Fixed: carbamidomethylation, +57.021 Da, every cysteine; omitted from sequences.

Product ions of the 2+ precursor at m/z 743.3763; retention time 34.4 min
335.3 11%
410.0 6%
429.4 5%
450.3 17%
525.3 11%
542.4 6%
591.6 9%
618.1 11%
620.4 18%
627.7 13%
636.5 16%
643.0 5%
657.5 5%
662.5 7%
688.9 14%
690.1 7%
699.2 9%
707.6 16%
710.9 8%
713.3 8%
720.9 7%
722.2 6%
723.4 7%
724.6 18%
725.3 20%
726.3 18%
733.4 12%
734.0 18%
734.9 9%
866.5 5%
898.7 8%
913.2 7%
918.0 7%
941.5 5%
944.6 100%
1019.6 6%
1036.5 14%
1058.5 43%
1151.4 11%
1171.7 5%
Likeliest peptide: ATAALNPNLGIDCR
P(correct): 0.99
Lower-ranked matches: none close
Molecular formula: C61H104N20O21S
Monoisotopic mass: 1484.7406 Da
Precursor error: -1.7 ppm
Bonds covered: 8 of 13
Order not fixed by the main ion series: A1-T2, P7-N8, G10-I11, C13-R14
What each peak is:
335.3 11% "y2"
410.0 6% "?"
429.4 5% "?"
450.3 17% "y3"
525.3 11% "b6-NH3"
542.4 6% "b6"
591.6 9% "?"
618.1 11% "?"
620.4 18% "y5"
627.7 13% "?"
636.5 16% "?"
643.0 5% "?"
657.5 5% "y12^2"
662.5 7% "?"
688.9 14% "?"
690.1 7% "?"
699.2 9% "?"
707.6 16% "?"
710.9 8% "?"
713.3 8% "?"
720.9 7% "?"
722.2 6% "?"
723.4 7% "?"
724.6 18% "?"
725.3 20% "a8"
726.3 18% "?"
733.4 12% "y6"
734.0 18% "?"
734.9 9% "?"
866.5 5% "b9"
898.7 8% "?"
913.2 7% "?"
918.0 7% "?"
941.5 5% "?"
944.6 100% "y8"
1019.6 6% "b11-NH3"
1036.5 14% "b11"
1058.5 43% "y9"
1151.4 11% "b12"
1171.7 5% "y10"

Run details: Sample: Verticillium longisporum. Conditions of this sample: strain: Vl43; material: culture supernatant (exoproteome); medium: simulated xylem medium; time: 4 days in test medium after 4 days pre-culture. The digest was prepared with trypsin. The measurements used LTQ Orbitrap Velos as the mass spectrometer and CID for fragmentation. Fragments were measured at unit resolution, so match them within 0.5 m/z.